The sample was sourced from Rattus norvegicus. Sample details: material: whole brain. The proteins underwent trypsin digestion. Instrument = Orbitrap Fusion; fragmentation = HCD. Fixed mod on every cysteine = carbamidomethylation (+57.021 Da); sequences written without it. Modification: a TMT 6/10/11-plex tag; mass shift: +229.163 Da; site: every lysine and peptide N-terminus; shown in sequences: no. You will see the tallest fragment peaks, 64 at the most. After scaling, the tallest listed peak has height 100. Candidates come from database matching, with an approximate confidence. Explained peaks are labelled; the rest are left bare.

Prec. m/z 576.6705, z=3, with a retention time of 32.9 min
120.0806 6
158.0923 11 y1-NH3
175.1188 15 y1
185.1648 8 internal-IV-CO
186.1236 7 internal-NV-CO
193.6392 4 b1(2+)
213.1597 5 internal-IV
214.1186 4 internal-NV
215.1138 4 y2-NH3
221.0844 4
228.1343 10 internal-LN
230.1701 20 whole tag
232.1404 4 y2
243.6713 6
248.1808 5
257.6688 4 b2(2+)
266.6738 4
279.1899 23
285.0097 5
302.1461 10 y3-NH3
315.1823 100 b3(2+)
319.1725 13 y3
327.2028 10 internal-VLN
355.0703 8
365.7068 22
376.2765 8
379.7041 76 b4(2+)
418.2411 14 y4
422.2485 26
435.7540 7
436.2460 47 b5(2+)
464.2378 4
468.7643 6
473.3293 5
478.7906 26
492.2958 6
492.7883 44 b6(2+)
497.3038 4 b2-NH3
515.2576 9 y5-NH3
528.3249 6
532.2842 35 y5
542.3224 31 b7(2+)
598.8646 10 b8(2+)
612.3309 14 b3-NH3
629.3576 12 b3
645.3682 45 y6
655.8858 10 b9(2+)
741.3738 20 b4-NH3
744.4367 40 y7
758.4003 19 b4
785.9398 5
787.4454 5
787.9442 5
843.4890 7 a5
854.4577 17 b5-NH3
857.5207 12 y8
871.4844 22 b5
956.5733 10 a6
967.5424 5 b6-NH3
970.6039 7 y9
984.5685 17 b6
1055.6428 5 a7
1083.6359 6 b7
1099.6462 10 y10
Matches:
- RQDELIVLNVSGR	near certain, 99%
Calculated monoisotopic mass: 1726.9893 Da
Bonds covered: 12 of 12
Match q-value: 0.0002
Protein: A-type voltage-gated potassium channel KCND3 (Kcnd3, Q62897)
Taxon: Rattus norvegicus
Precursor neutral mass: 1726.990 Da